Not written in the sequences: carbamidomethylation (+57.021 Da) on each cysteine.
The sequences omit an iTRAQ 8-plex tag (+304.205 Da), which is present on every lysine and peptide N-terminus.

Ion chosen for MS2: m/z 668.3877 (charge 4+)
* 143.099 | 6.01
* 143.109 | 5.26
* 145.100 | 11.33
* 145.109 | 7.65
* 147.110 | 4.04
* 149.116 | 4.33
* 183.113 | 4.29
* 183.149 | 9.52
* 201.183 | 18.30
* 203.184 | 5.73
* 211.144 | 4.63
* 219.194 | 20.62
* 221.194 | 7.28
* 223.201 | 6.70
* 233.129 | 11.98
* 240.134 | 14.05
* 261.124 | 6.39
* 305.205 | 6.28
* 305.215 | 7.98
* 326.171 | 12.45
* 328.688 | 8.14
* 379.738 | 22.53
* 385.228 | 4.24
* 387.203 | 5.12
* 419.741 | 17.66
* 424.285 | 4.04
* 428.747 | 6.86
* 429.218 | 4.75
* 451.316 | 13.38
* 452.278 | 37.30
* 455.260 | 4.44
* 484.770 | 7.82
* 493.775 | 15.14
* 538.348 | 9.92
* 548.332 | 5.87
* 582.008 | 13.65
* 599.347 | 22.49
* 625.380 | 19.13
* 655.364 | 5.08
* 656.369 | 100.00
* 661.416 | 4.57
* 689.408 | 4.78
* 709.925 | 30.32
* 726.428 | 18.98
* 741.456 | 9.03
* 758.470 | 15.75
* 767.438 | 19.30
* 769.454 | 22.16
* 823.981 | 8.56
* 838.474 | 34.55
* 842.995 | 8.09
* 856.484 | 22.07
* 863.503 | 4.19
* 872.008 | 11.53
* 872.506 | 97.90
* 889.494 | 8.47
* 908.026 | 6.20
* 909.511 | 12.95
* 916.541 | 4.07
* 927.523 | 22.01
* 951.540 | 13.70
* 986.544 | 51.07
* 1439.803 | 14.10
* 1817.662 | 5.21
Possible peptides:
1) FFGISAPLDKPYTSSK [very high]
Theoretical neutral mass: 2669.5197 Da
Mass error: +0.8 ppm
Precursor neutral mass: 2669.522 Da
Fragment ions:
| m/z | ion |
|---|---|
| 183.149 | int(PL-CO) |
| 211.144 | int(PL) |
| 233.129 | int(PY-CO) |
| 261.124 | int(PY) |
| 305.215 | intact tag |
| 326.171 | int(PLD) |
| 424.285 | a1 |
| 451.316 | y1 |
| 452.278 | b1 |
| 484.770 | y6-H2O(2+) |
| 493.775 | y6(2+) |
| 538.348 | y2 |
| 548.332 | int(DK) |
| 582.008 | y10(3+) |
| 599.347 | b2 |
| 625.380 | y3 |
| 656.369 | b3 |
| 661.416 | int(LDK) |
| 709.925 | y7(2+) |
| 726.428 | y4 |
| 741.456 | a4 |
| 758.470 | int(PLDK) |
| 767.438 | y8(2+) |
| 769.454 | b4 |
| 823.981 | y9(2+) |
| 838.474 | b5-H2O |
| 842.995 | b10(2+) |
| 856.484 | b5 |
| 863.503 | y10-H2O(2+) |
| 872.506 | y10(2+) |
| 889.494 | y5 |
| 908.026 | y11(2+) |
| 909.511 | b6-H2O |
| 927.523 | b6 |
| 951.540 | y12(2+) |
| 986.544 | y6 |

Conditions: This sample is of Phaeodactylum tricornutum origin. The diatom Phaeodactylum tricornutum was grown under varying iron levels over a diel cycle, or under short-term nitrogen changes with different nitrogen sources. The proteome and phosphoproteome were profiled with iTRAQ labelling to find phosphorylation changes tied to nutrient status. Sample conditions: material: cells; fraction: fraction 1. For these measurements the instrument was LTQ Orbitrap Velos.